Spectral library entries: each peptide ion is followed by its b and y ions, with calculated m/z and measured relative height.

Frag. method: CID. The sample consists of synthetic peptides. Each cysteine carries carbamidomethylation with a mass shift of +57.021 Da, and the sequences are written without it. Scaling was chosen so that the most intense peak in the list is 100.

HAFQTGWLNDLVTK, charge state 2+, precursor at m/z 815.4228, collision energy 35
248.160 [6] [y2+] 347.229 [5] [y3+]
356.172 [9] [b3+] 414.693 [2] [b7++]
460.313 [20] [y4+] 484.230 [12] [b4+]
575.340 [5] [y5+] 585.278 [17] [b5+]
637.841 [2] [y11++] 642.299 [13] [b6+]
689.383 [16] [y6+] 691.846 [3] [b12++]
711.375 [2] [y12++] 742.370 [4] [b13++]
746.893 [3] [y13++] 802.467 [19] [y7+]
828.379 [13] [b7+] 941.463 [16] [b8+]
988.546 [15] [y8+] 1045.568 [45] [y9+]
1055.506 [5] [b9+] 1146.615 [46] [y10+]
1170.533 [29] [b10+] 1274.674 [31] [y11+]
1283.617 [17] [b11+] 1382.685 [37] [b12+]
1421.742 [100] [y12+] 1483.733 [10] [b13+]
1492.779 [13] [y13+]

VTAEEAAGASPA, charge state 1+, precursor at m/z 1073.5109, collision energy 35
473.235 [2] [y6+] 530.246 [1] [b5+]
544.273 [2] [y7+] 601.283 [1] [b6+]
672.320 [7] [b7+] 673.315 [2] [y8+]
729.341 [7] [b8+] 800.378 [58] [b9+]
873.395 [3] [y10+] 887.411 [100] [b10+]
984.463 [3] [b11+]

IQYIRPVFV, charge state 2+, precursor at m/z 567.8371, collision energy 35
242.150 [34] [b2+] 265.155 [10] [y2+]
405.213 [14] [b3+] 435.763 [3] [b7++]
461.276 [16] [y4+] 509.298 [53] [b8++]
511.295 [7] [y8++] 518.297 [6] [b4+]
617.377 [18] [y5+] 674.398 [19] [b5+]
730.461 [21] [y6+] 870.520 [14] [b7+]
893.524 [100] [y7+] 1017.588 [3] [b8+]

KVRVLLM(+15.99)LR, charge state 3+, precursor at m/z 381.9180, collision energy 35
288.203 [2] [y2+] 355.258 [100] [b6++]
435.238 [7] [y3+] 458.792 [11] [y7++]
508.326 [66] [y8++] 548.323 [5] [y4+]

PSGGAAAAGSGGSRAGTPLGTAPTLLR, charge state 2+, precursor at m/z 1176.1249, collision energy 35
441.209 [9] [b6+] 512.246 [9] [b7+]
583.283 [14] [b8+] 599.388 [32] [y5+]
670.425 [23] [y6+] 771.472 [9] [y7+]
784.358 [9] [b11+] 812.960 [9] [y17++]
828.494 [32] [y8+] 856.476 [9] [y18++]
884.987 [9] [y19++] 920.505 [14] [y20++]
941.578 [9] [y9+] 956.024 [9] [y21++]
991.543 [5] [y22++] 1027.061 [9] [y23++]
1032.527 [5] [b25++] 1038.631 [100] [y10+]
1055.572 [18] [y24++] 1084.513 [55] [b14+]
1089.069 [5] [b26++] 1127.599 [36] [y26++]
1139.678 [23] [y11+] 1155.550 [32] [b15+]
1196.700 [45] [y12+] 1212.572 [9] [b16+]
1267.737 [64] [y13+] 1313.619 [27] [b17+]
1523.756 [18] [b19+] 1580.778 [14] [b20+]
1681.825 [14] [b21+] 1752.862 [68] [b22+]

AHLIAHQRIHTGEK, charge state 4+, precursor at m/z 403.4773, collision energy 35
147.113 [4] [y1+] 209.103 [27] [b2+]
217.616 [1] [y4++] 322.187 [11] [b3+]
323.514 [3] [y8+++] 333.177 [2] [y3+]
369.200 [8] [y9+++] 386.217 [57] [b7++]
393.228 [12] [b10+++] 420.738 [3] [y7++]
426.911 [2] [b11+++] 430.574 [15] [y11+++]
434.225 [4] [y4+] 435.271 [3] [b4+]
445.918 [2] [b12+++] 464.267 [1] [b8++]
468.269 [100] [y12+++] 484.767 [19] [y8++]
488.932 [15] [b13+++] 506.309 [4] [b5+]
513.955 [13] [y13+++] 553.297 [7] [y9++]
571.283 [2] [y5+] 589.339 [27] [b10++]
645.357 [4] [y11++]

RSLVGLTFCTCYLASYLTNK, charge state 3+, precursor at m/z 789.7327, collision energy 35
244.140 [1] [b2+] 261.156 [8] [y2+]
357.224 [2] [b3+] 362.203 [37] [y3+]
363.195 [6] [y6++] 364.227 [2] [b7++]
437.761 [2] [b8++] 455.256 [2] [y8++]
456.293 [6] [b4+] 475.287 [27] [y4+]
513.314 [4] [b5+] 517.776 [4] [b9++]
536.787 [6] [y9++] 568.300 [4] [b10++]
616.803 [4] [y10++] 626.398 [23] [b6+]
638.351 [41] [y5+] 648.315 [13] [b11++]
667.326 [11] [y11++] 725.383 [100] [y6+]
727.446 [34] [b7+] 729.847 [51] [b12++]
747.342 [17] [y12++] 796.420 [48] [y7+]
820.876 [10] [y13++] 821.908 [75] [b14++]
865.424 [42] [b15++] 871.400 [22] [y14++]
874.515 [16] [b8+] 909.504 [37] [y8+]
927.942 [3] [y15++] 946.955 [39] [b16++]
956.453 [6] [y16++] 1003.497 [92] [b17++]
1005.987 [6] [y17++] 1034.545 [11] [b9+]
1054.021 [61] [b18++] 1062.529 [4] [y18++]
1072.567 [27] [y9+] 1111.043 [27] [b19++]
1135.593 [6] [b10+] 1232.598 [11] [y10+]
1295.624 [3] [b11+] 1333.646 [8] [y11+]
1458.687 [3] [b12+] 1493.676 [3] [y12+]

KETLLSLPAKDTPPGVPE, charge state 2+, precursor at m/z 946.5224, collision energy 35
498.256 [1] [y5+] 585.361 [6] [b5+]
595.309 [11] [y6+] 654.346 [2] [y13++]
672.393 [5] [b6+] 696.356 [4] [y7+]
697.898 [1] [b13++] 767.430 [10] [y15++]
774.935 [2] [b15++] 785.477 [31] [b7+]
811.383 [2] [y8+] 824.469 [100] [b16++]
872.996 [6] [b17++] 882.529 [3] [b8+]
953.567 [1] [b9+] 1081.662 [2] [b10+]
1107.568 [30] [y11+] 1196.688 [6] [b11+]
1220.652 [4] [y12+] 1297.736 [11] [b12+]
1307.684 [7] [y13+] 1394.789 [2] [b13+]
1420.768 [2] [y14+] 1647.932 [16] [b16+]

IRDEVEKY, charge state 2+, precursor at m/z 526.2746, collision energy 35
182.081 [7] [y1+] 270.192 [2] [b2+]
310.176 [13] [y2+] 385.219 [6] [b3+]
435.738 [7] [b7++] 439.219 [5] [y3+]
514.262 [11] [b4+] 538.287 [2] [y4+]
613.330 [34] [b5+] 667.330 [4] [y5+]
742.373 [100] [b6+] 782.357 [3] [y6+]
870.468 [20] [b7+]